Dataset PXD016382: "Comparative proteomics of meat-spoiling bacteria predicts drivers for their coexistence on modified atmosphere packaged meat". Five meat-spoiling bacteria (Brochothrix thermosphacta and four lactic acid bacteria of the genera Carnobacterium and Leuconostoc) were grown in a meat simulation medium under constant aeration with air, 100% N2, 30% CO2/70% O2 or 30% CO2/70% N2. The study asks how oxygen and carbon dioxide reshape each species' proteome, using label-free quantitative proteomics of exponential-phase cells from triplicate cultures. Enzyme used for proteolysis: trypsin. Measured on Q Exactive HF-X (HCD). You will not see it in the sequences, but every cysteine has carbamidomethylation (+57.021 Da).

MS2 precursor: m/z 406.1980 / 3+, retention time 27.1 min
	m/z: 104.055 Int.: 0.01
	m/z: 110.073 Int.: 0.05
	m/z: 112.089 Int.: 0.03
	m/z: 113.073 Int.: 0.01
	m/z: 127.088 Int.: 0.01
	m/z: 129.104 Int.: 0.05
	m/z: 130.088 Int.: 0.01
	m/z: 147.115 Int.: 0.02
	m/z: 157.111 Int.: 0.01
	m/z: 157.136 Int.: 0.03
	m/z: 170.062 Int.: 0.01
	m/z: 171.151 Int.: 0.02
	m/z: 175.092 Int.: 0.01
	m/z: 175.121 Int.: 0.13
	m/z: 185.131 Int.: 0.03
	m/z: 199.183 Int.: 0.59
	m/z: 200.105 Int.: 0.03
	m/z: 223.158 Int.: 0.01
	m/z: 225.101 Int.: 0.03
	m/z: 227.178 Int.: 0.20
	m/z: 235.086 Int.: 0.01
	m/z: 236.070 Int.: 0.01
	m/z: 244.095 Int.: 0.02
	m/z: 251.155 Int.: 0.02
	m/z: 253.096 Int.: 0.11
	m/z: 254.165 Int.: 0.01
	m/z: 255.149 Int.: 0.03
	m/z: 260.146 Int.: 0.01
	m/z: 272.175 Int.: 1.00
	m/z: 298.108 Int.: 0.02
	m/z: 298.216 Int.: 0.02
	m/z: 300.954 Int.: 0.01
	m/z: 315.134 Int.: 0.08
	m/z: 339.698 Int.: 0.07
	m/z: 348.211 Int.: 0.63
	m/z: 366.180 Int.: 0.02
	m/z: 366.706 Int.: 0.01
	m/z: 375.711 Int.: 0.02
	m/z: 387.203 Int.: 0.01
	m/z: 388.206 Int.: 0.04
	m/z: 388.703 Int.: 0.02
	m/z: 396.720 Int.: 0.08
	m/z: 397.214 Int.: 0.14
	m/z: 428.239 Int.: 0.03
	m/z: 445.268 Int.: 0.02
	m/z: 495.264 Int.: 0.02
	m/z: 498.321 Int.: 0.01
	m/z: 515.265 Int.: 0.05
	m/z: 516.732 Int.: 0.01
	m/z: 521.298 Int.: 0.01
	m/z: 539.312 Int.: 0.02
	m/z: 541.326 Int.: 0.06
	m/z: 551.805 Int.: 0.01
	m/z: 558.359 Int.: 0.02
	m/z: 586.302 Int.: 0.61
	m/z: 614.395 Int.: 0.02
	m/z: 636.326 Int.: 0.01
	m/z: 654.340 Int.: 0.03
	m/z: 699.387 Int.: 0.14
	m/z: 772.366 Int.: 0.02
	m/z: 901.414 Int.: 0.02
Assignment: no confident match